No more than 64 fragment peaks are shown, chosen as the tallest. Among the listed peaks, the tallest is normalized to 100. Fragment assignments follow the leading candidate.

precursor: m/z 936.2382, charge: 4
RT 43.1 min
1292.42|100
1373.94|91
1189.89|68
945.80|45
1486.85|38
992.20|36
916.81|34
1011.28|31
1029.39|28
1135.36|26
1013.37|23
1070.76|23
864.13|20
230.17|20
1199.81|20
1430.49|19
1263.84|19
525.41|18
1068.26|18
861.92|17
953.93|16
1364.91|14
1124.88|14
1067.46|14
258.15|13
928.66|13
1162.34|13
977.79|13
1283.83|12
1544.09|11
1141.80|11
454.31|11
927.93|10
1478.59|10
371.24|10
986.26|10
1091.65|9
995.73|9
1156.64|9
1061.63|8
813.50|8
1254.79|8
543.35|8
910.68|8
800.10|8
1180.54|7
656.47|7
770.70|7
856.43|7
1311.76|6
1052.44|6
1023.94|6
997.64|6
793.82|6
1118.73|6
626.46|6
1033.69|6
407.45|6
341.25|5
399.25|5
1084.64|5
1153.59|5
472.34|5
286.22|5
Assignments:
813.50  y7
407.45  y7++
1156.64  y10
864.13  y16++
927.93  y17++
977.79  y18++
1013.37  y19++
1070.76  y20++
1135.36  y21++
1263.84  y23++
1292.42  y24++
861.92  y24+++
1373.94  y25++
1430.49  y26++
953.93  y26+++
1486.85  y27++
992.20  y27+++
1544.09  y28++
1124.88  y31+++
1162.34  y32+++
258.15  b2
371.24  b3
472.34  b4
656.47  b6
1029.39  b28+++
1254.79  y23-H2O++
454.31  b4-H2O
1141.80  b10-H2O
230.17  a2
525.41  y5-H2O or b5-H2O
1067.46  y29+++ or b29+++
1189.89  b33+++ or y22-H2O++
Peptide: (cam)-SILTALINLYGEQEDAVKGEAIAEEVDRNPGTIR - about even, 45% or something else - about even, 55%
Neutral mass: 3740.924 Da

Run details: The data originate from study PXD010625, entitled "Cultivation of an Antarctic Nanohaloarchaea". Conditions of this sample: run type: fraction series; organism: Candidatus Nanohaloarchaeum antarcticus with Halorubrum lacusprofundi (enrichment co-culture); material: cells (whole cell protein extract); extract: SDS-PAGE gel slice, in-gel trypsin digest; fraction: gel slice below 52 kDa. Protease used: trypsin. Mass spectrometer: Orbitrap Fusion Lumos. Expect fragment mass errors of up to 0.5 m/z.